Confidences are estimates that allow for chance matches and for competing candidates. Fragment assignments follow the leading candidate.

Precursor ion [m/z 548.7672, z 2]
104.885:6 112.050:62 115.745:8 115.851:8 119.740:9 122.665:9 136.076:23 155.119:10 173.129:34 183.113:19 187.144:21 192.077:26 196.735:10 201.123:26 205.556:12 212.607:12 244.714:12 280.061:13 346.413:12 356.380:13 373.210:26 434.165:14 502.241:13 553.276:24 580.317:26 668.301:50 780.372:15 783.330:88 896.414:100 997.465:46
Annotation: 553.276 [y5], 668.301 [y6 +D], 783.330 [y7 +D], 896.414 [y8 +L], 997.465 [y9 +T], 201.123 [b2 +VT], 183.113 [b2-H2O], 173.129 [a2], 136.076 [Imm-Y]
Candidate peptides:
- VTLDDSAGYR [0.99]
PTMs: none; Elemental formula: C46H73N13O18; Intensity explained: 55%; Bond coverage: 5 of 9; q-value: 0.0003; Organism: Ferrimicrobium acidiphilum; Precursor neutral mass: 1095.520 Da

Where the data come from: Source species: Ferrimicrobium acidiphilum DSM 19497. Sample details: strain: DSM 19497; material: cells. The proteins had been digested by trypsin. The fragmentation method was HCD, and the measurements were made on Orbitrap Fusion.